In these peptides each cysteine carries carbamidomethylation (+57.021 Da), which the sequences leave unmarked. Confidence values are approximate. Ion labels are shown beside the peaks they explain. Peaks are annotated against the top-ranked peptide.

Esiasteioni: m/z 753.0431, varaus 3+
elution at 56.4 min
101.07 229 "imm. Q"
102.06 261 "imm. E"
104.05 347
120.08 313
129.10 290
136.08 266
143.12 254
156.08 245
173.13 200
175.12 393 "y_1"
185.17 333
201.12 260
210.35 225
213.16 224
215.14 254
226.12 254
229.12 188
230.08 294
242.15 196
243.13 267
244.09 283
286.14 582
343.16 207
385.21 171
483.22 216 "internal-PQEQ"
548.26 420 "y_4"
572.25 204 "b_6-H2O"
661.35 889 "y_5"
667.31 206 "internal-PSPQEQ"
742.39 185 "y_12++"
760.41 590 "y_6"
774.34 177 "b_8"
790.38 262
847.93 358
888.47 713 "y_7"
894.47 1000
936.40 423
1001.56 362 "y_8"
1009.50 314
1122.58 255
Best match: ATLSGCPSPQEQLQVLNCVR
Match probability: 90%
Modifications: only the fixed ones | Calculated monoisotopic mass: 2256.0991 Da | Intensity explained: 37% | Cleavages seen: 7 of 19 | Source protein: Protein HID1-like (LOC116308631, A0A6P8J5J1) | Position in protein: 80-99 | Measured neutral mass: 2256.107 Da
Probable second peptide in the scan: VGEVIDPGVSPYFK/2 at m/z 753.90, with b_3 286.14, b_4 385.21, y_8 894.47, y_9 1009.50, y_10 1122.58

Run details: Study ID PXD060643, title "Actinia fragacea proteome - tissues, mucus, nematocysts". The sample is from Actinia fragacea. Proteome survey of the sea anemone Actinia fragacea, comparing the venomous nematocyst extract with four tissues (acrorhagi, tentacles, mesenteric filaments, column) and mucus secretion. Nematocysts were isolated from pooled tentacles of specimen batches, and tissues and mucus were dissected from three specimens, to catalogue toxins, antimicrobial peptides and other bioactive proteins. The protease used was trypsin. The spectra come from Q Exactive HF, and fragmentation was by HCD.